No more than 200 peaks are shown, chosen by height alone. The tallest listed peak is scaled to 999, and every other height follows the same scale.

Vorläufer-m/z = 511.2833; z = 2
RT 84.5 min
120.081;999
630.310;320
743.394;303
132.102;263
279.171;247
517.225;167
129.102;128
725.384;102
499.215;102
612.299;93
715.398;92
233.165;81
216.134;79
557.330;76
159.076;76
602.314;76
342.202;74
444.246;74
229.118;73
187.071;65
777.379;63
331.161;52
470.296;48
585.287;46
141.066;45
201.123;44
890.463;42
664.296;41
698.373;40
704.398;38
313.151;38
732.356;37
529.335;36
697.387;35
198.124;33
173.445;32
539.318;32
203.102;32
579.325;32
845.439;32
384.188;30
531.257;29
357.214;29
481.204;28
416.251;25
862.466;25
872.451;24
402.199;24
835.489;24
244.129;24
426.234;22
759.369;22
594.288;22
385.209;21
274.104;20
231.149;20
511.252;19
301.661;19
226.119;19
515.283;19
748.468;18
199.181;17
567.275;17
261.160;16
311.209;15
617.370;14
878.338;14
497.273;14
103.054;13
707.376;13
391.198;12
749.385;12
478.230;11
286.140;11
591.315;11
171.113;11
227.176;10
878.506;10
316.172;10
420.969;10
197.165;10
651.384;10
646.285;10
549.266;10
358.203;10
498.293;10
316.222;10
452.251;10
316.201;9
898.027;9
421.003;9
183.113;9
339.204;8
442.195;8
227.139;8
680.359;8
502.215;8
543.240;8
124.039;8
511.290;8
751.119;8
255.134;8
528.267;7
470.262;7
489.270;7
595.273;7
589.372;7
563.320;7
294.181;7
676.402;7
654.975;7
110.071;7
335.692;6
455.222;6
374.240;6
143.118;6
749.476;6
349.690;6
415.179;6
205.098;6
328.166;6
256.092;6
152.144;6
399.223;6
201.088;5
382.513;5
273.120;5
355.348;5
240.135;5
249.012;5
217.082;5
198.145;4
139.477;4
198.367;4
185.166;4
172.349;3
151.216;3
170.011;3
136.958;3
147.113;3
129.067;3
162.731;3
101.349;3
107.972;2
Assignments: y(1) +I (132.102) | y(2) +F (279.171) | y(6) (748.468) | y(7) +S (835.489) | b(2) +GE (187.071) | b(3) +S (274.104) | b(4) +K (402.199) | b(5) +D (517.225) | b(6) +L (630.310) | b(7) +L (743.394) | b(8) +F (890.463) | y(2)-H2O (261.160) | b(3)-H2O (256.092) | b(4)-H2O (384.188) | b(5)-H2O (499.215) | b(6)-H2O (612.299) | b(7)-H2O (725.384) | b(8)-H2O (872.451) | a(2) (159.076) | a(6) (602.314) | a(7) (715.398) | a(8) (862.466) | int. SK-H2O (198.124) | int. LL-CO (199.181) | int. DL-CO (201.123) | int. SK (216.134) | int. ES (217.082) | int. LL (227.176) | int. DL (229.118) | int. KD (244.129) | int. SKD-H2O (313.151) | int. SKD (331.161) | int. DLL (342.202) | int. KDL (357.214) | int. SKDL (444.246) | int. KDLL (470.296) | int. DLLF (489.270) | imm. F (120.081) | y(6) iso1 (749.476)
Rank 1: GESKDLLFI
Est. probability: 99%
Lower-ranked matches: n/a
Mods: none; Monoisotopic mass: 1020.5492 Da; Precursor mass error: +2.8 ppm; Explained intensity: 69%; Cleavages seen: 7 of 8; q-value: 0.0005; Protein match: DNA damage-binding protein 1 (DDB1, Q16531); Location: 71-79; Organism: Homo sapiens; Observed mass: 1020.552 Da; Order not fixed by the main ion series: G1-E2

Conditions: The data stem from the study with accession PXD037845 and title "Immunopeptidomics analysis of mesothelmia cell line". The sample was obtained from Homo sapiens. The peptides were measured without protease digestion. The instrument used was Orbitrap Fusion.